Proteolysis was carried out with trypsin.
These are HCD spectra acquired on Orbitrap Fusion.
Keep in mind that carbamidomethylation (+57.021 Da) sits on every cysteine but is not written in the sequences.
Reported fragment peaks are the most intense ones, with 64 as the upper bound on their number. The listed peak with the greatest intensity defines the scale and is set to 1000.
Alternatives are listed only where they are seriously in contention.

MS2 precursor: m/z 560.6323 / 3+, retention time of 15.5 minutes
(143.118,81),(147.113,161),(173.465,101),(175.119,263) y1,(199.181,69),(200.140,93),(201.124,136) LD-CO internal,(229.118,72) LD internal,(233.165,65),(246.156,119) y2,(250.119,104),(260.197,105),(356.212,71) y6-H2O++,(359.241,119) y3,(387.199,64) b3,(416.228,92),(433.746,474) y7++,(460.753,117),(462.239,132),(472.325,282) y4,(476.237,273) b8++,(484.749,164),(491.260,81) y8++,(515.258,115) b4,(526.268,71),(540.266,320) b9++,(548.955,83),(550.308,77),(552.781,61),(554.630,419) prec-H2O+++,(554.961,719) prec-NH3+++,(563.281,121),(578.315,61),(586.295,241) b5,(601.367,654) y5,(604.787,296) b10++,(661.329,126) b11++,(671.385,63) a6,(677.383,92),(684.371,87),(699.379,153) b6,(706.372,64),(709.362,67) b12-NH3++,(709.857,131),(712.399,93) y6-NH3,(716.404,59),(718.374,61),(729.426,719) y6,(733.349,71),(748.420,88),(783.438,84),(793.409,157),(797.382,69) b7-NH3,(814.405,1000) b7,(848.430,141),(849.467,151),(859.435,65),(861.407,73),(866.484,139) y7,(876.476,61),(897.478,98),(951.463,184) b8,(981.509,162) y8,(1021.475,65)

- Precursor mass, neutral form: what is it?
  In daltons, 1678.875, from (m/z − 1.00728) × 3.

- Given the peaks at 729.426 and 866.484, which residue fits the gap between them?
  Between the peaks lies a gap of 137.058, matching histidine (H), for which the residue mass is 137.059.

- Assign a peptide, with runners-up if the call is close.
  RTEQALDHQELIAR (confidence 0.99)

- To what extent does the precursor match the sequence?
  The expected m/z is 560.6323, making the error 0.0 ppm.

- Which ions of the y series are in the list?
  y1, y2, y3, y4, y5, y6, y7 and y8.

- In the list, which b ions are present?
  b3, b4, b5, b6, b7, b8, b9, b10 and b11.